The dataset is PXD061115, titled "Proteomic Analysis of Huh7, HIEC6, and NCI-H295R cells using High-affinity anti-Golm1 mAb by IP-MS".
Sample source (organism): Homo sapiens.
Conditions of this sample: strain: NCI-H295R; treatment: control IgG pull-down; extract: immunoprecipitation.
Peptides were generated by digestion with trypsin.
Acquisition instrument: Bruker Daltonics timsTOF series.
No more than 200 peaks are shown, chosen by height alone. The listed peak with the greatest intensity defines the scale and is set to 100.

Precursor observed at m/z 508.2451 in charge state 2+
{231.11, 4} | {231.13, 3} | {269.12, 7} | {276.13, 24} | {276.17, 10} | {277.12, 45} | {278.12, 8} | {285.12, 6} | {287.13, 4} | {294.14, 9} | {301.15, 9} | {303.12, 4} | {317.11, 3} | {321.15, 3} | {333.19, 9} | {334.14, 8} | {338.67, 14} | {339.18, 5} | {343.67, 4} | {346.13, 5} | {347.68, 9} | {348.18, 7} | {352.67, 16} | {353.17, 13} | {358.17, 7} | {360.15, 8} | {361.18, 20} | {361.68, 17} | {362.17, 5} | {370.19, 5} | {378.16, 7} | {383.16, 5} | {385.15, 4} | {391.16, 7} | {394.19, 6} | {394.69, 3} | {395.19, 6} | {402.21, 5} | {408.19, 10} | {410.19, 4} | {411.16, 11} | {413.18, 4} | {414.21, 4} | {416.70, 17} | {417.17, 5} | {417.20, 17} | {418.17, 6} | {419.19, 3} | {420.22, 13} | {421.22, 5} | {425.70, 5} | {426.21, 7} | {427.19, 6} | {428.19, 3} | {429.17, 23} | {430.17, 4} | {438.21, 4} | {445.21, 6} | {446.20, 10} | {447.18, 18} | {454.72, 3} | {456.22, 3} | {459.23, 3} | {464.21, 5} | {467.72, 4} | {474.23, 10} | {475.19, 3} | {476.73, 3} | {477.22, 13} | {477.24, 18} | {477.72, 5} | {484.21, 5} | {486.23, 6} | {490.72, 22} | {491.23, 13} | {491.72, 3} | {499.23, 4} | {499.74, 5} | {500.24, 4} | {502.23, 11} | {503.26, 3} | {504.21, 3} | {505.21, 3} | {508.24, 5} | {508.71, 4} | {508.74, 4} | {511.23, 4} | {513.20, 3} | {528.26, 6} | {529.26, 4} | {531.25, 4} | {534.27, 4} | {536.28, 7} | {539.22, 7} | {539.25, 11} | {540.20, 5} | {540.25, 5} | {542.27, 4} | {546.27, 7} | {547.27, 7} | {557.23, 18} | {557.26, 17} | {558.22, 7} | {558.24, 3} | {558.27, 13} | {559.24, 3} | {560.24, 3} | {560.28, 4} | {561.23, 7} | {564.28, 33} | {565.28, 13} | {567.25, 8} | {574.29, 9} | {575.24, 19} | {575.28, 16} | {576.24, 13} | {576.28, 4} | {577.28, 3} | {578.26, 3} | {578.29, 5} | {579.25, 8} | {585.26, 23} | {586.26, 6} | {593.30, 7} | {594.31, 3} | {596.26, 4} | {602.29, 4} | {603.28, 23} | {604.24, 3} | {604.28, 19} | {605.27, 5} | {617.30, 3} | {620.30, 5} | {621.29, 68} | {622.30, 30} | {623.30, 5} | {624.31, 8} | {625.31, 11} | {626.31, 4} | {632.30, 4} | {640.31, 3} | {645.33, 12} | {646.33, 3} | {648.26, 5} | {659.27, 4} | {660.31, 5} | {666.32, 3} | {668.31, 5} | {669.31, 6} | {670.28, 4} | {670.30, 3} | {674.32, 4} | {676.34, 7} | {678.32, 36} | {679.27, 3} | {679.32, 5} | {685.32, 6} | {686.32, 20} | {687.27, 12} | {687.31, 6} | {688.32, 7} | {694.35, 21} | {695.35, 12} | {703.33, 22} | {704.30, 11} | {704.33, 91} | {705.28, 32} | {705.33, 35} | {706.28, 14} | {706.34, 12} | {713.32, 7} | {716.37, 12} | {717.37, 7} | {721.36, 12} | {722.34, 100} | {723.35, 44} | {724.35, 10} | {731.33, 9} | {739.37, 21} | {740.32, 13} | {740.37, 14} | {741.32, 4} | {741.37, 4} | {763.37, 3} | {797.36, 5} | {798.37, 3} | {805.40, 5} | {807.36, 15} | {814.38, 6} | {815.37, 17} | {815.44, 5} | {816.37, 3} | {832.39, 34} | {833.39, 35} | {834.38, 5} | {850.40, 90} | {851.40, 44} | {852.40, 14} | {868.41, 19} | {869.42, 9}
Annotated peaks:
269.12,internal GTQ-H2O
276.13,y2-H2O
276.17,b2
277.12,y2-NH3
287.13,internal GTQ
294.14,y2
333.19,b3
352.67,b8-H2O^2
353.17,b8-H2O^2 M+1
361.68,b8^2
378.16,y3-NH3
402.21,b4-H2O
416.70,b9-H2O^2
417.20,b9-H2O^2 M+1
420.22,b4
425.70,b9^2
459.23,b5-H2O
477.24,b5
499.23,precursor-H2O^2
508.24,precursor^2
508.74,precursor^2 M+1
536.28,a6
539.25,y5
540.25,y5 M+1
546.27,b6-H2O
564.28,b6
565.28,b6 M+1
578.26,y6-H2O
593.30,a7
594.31,a7 M+1
596.26,y6
621.29,b7
622.30,b7 M+1
623.30,b7 M+2
694.35,a8
704.33,b8-H2O
705.33,b8-H2O M+1
706.34,b8-H2O M+2
722.34,b8
723.35,b8 M+1
724.35,b8 M+2
740.32,y8
741.32,y8 M+1
832.39,b9-H2O
833.39,b9-H2O M+1
850.40,b9
851.40,b9 M+1
852.40,b9 M+2
868.41,y9
869.42,y9 M+1
Suggested sequence: FKGSGSGTQF, 99%
PTMs: none
Formula: C45H66N12O15
Backbone bonds with an ion: 9 of 9
Neutral mass: 1014.476 Da
Specificity: one end was not made by the enzyme
Residues the ladder does not order: none